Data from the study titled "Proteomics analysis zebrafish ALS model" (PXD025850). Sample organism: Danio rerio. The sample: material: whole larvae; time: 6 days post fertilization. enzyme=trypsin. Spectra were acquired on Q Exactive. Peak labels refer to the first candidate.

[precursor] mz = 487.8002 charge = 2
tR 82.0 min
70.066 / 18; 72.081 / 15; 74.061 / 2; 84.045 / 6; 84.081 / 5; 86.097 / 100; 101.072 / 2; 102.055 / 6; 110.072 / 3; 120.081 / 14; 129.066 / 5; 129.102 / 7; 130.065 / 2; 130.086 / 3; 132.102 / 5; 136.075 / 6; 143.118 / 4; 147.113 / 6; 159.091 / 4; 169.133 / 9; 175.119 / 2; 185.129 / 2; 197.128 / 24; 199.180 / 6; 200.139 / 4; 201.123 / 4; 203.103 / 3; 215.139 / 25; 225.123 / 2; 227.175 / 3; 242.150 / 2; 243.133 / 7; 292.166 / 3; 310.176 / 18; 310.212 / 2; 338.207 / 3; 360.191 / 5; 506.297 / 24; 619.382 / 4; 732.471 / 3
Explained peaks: 147.113 [y1]; 310.176 [y2]; 506.297 [y4]; 619.382 [y5]; 732.471 [y6]; 243.133 [b2]; 129.102 [y1-H2O]; 130.086 [y1-NH3]; 292.166 [y2-H2O]; 225.123 [b2-H2O]; 338.207 [b3-H2O]; 102.055 [a1]; 215.139 [a2]; 169.133 [internal-PV-CO]; 197.128 [internal-PV]; 199.180 [internal-IL-CO]; 227.175 [internal-IL]; 310.212 [internal-LPV]; 360.191 [internal-PVY]; 70.066 [immonium P]; 72.081 [immonium V]; 84.045 [immonium E-H2O]; 84.081 [immonium K-NH3]; 86.097 [immonium L/I]; 136.075 [immonium Y]
Sequence: EILLPVYK (99%)
Modifications: none
Molecular formula: C48H79N9O12
Precursor mass error: +1.1 ppm
Taxon: Danio rerio
Neutral mass: 973.586 Da
Order taken from the database: E1-I2, P5-V6